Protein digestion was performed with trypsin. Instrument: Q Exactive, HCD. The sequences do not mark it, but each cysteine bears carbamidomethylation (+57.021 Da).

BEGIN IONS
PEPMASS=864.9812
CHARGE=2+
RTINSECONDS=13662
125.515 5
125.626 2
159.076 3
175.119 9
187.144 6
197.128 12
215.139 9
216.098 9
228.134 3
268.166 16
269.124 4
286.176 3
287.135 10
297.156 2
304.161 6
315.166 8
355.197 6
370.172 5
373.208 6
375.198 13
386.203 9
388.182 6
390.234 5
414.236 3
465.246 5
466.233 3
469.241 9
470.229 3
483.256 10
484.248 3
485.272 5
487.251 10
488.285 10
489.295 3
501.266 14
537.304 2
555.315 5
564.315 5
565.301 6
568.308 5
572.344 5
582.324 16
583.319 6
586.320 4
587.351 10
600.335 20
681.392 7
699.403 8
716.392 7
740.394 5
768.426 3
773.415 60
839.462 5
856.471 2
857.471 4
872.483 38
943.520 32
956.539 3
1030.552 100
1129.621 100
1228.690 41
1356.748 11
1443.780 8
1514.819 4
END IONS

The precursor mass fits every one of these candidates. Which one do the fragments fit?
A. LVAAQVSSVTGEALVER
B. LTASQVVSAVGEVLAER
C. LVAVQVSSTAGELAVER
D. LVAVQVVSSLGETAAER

Candidate B: LTASQVVSAVGEVLAER. Tally of matched b and y ions: 6 for A, 23 for B, 6 for C and 3 for D.

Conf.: secure, 99%
Fragment ions:
159.076: AS internal
175.119: y1
187.144: a2
197.128: b2-18
215.139: b2
216.098: SQ internal
228.134: QV internal
268.166: b3-18
286.176: b3
287.135: y2-17
297.156: SQV-18 internal
304.161: y2
315.166: SQV internal
355.197: b4-18
373.208: b4
375.198: y3
386.203: ASQV internal
388.182: TASQ internal
414.236: SQVV internal
483.256: b5-18
488.285: y4
501.266: b5
572.344: a6
582.324: b6-18
587.351: y5
600.335: b6
681.392: b7-18
699.403: b7
716.392: y6
768.426: b8-18
773.415: y7
839.462: b9-18
856.471: parent-17^2
857.471: b9
872.483: y8
943.520: y9
956.539: b10
1030.552: y10
1129.621: y11
1228.690: y12
1356.748: y13
1443.780: y14
1514.819: y15